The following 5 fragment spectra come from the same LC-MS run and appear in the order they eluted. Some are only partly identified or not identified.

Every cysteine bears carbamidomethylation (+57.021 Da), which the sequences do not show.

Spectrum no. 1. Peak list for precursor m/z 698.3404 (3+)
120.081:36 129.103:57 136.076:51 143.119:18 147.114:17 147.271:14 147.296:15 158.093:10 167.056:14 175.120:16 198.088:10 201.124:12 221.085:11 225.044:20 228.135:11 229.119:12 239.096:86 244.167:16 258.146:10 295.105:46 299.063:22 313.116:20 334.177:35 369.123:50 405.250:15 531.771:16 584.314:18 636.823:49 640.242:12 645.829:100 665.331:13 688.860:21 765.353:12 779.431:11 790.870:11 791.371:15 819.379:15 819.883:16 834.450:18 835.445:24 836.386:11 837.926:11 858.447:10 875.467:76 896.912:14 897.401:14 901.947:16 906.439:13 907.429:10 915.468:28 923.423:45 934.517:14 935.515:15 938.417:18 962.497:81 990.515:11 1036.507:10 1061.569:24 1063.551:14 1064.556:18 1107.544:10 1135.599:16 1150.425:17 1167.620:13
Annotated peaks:
y1 +R: 175.120
y6: 765.353
y7 +A: 836.386
y8 +S: 923.423
y9 +L: 1036.507
y10 +A: 1107.544
y1-NH3: 158.093
imm F: 120.081
First choice: QLAEEASEQALSAQEGFER
Reliability: 90%
Theoretical neutral mass: 2091.9709 Da
Error: +13.6 ppm
Bond coverage: 6 of 18

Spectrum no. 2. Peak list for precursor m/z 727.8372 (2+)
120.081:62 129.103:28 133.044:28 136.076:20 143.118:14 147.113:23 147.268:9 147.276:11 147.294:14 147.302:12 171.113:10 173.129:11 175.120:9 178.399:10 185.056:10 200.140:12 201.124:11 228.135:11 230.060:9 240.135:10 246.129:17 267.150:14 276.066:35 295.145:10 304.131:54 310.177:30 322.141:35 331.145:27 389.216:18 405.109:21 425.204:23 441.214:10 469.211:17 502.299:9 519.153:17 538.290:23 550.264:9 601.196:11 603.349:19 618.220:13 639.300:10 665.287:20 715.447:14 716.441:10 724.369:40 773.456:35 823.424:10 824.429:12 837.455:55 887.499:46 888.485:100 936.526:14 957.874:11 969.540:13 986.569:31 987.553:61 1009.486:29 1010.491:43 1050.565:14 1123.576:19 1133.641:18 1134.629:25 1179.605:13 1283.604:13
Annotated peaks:
y1 +K: 147.113
y2 +Y: 310.177
y3 +D: 425.204
y4 +L: 538.290
y5 +W: 724.369
y6 +L: 837.455
y7 +V: 936.526
y8 +N: 1050.565
y9 +E: 1179.605
b2 +CD: 276.066
b3 +E: 405.109
b4 +N: 519.153
b5 +V: 618.220
y1-H2O: 129.103
b5-NH3: 601.196
a1: 133.044
imm Y: 136.076
First choice: CDENVLWLDYK
Reliability: 99%
Theoretical neutral mass: 1453.6548 Da
Error: +3.5 ppm
Bond coverage: 9 of 10

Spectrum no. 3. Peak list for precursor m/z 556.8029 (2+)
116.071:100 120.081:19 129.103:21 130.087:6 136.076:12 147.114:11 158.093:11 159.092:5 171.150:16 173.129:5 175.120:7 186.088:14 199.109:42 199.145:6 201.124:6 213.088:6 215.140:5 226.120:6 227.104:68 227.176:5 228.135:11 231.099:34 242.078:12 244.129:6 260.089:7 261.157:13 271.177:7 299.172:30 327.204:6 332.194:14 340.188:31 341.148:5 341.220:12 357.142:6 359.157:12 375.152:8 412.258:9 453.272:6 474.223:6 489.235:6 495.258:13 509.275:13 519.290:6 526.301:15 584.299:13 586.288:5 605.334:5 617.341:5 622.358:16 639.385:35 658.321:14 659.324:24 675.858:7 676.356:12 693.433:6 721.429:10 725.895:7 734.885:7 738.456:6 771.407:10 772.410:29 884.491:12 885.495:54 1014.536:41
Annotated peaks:
y1 +P: 116.071
y2 +D: 231.099
y4 +GS: 375.152
y5 +V: 474.223
b2 +NA: 186.088
b3 +L: 299.172
b4 +L: 412.258
b5 +N: 526.301
b6 +L: 639.385
b7 +V: 738.456
y2-H2O: 213.088
y4-H2O: 357.142
b5-NH3: 509.275
b6-NH3: 622.358
b7-NH3: 721.429
a2: 158.093
a3: 271.177
int. VGS-H2O: 226.120
int. GSD-H2O: 242.078
int. VGS: 244.129
int. GSD: 260.089
int. NLV: 327.204
int. LLN: 341.220
int. VGSD: 359.157
First choice: NALLNLVGSDP
Reliability: 99%
Theoretical neutral mass: 1111.5873 Da
Error: +3.5 ppm
Bond coverage: 8 of 10

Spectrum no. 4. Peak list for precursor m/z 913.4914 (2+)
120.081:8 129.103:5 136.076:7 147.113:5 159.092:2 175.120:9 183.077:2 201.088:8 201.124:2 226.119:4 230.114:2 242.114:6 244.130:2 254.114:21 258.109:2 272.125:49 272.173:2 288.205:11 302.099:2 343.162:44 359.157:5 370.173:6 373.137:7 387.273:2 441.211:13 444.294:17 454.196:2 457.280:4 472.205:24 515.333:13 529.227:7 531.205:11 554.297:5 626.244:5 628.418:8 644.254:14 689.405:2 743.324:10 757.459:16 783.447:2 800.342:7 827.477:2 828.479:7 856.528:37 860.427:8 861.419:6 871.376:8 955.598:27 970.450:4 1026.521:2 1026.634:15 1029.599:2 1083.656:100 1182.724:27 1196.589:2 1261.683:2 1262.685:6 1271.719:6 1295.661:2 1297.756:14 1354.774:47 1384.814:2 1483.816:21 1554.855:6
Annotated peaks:
y1 +R: 175.120
y2 +L: 288.205
y3 +V: 387.273
y4 +G: 444.294
y5 +A: 515.333
y6 +L: 628.418
y7 +E: 757.459
y8 +V: 856.528
y9 +V: 955.598
y10 +A: 1026.634
y11 +G: 1083.656
y12 +V: 1182.724
y13 +D: 1297.756
y14 +G: 1354.774
y15 +E: 1483.816
y16 +A: 1554.855
b2 +[+42.0106]-AS: 201.088
b3 +A: 272.125
b4 +A: 343.162
b5 +E: 472.205
b6 +G: 529.227
b7 +D: 644.254
b8 +V: 743.324
b9 +G: 800.342
b10 +A: 871.376
b11 +V: 970.450
b2-H2O: 183.077
b3-H2O: 254.114
b5-H2O: 454.196
b7-H2O: 626.244
a3: 244.130
int. SAA: 230.114
int. AEG: 258.109
int. EGD: 302.099
int. SAAE: 359.157
int. AEGD: 373.137
First choice: [+42.0106]-ASAAEGDVGAVVELAGVLR
Reliability: 99%
Theoretical neutral mass: 1824.9581 Da
Error: +5.5 ppm
Bond coverage: 17 of 18

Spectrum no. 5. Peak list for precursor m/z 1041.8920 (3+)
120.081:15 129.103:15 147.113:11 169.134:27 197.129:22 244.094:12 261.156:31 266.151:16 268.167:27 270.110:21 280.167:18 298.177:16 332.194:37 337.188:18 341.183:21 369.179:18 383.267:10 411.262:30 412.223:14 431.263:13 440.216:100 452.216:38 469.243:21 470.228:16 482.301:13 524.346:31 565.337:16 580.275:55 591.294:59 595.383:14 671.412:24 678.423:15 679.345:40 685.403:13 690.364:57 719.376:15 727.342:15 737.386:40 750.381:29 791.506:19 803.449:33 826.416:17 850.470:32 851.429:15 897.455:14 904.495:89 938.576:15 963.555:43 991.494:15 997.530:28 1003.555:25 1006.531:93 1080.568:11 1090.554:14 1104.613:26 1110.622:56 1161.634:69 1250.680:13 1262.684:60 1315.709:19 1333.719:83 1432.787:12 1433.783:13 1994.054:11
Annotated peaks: nothing assigned
First choice: not identified

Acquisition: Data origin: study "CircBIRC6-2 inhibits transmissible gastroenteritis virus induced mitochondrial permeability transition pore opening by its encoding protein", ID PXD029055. Source organism: Sus scrofa domesticus. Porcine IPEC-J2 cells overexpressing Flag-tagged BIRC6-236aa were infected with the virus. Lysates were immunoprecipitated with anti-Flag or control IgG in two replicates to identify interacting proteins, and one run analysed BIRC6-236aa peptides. IPEC-J2 cells transfected with Flag-BIRC6-236aa for 48 h, then infected with TGEV at 1 MOI for 12 h. Lysates immunoprecipitated with anti-Flag or IgG on protein A/G agarose, run on SDS-PAGE, trypsin digested, nanoLC-MS/MS on Orbitrap (DDA). Recorded for this sample: strain: IPEC-J2; material: cells; genotype: overexpression of Flag-BIRC6-236aa; treatment: TGEV infection; dose: 1 MOI; time: 12 h after infection; extract: anti-Flag immunoprecipitate. The digest was prepared with trypsin. Fragmentation by HCD; spectra measured on Orbitrap Fusion Lumos.